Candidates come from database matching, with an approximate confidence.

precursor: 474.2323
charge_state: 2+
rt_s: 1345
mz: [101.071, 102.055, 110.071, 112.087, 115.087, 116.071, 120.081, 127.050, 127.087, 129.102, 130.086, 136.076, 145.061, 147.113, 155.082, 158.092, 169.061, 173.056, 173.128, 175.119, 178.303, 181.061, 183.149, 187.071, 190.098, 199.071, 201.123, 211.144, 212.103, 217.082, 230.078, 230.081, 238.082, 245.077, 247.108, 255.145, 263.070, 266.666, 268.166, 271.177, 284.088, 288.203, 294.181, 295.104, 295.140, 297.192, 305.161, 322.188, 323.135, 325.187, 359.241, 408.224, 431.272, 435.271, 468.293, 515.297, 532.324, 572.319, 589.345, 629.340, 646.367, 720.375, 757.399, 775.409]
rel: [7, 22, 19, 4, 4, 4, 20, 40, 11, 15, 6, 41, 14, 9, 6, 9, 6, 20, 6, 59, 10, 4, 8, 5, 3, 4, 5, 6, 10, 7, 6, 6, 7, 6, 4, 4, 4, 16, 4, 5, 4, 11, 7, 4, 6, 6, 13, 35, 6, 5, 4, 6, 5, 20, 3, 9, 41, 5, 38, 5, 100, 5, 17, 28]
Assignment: GDEGGPLFR, high, 99%
Molecular formula: C41H62N12O14 | Matched intensity: 67% | Cleavages seen: 7 of 8 | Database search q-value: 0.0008 | Source protein: ShKT domain-containing protein (O3P69_007357, A0AAW0V403) | Location: 469-477 | Organism: Scylla paramamosain | Measured neutral mass: 946.450 Da
Explained peaks:
175.119 → y1
322.188 → y2
435.271 → y3
532.324 → y4
266.666 → y4^2+
589.345 → y5
646.367 → y6
775.409 → y7
173.056 → b2
158.092 → y1-NH3
305.161 → y2-NH3
515.297 → y4-NH3
572.319 → y5-NH3
629.340 → y6-NH3
757.399 → y7-H2O
284.088 → b3-H2O
145.061 → a2
127.087 → internal-GP-CO
155.082 → internal-GP
169.061 → internal-EG-H2O
183.149 → internal-PL-CO
187.071 → internal-EG
211.144 → internal-PL
212.103 → internal-GGP
217.082 → internal-DE-CO
245.077 → internal-DE
268.166 → internal-GPL
325.187 → internal-GGPL
102.055 → imm. E
112.087 → imm. R-NH3
120.081 → imm. F

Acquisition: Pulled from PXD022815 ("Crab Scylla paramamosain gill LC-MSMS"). The sample was taken from Scylla paramamosain. The proteins underwent trypsin digestion. Spectra were recorded on Orbitrap Fusion Lumos using HCD fragmentation.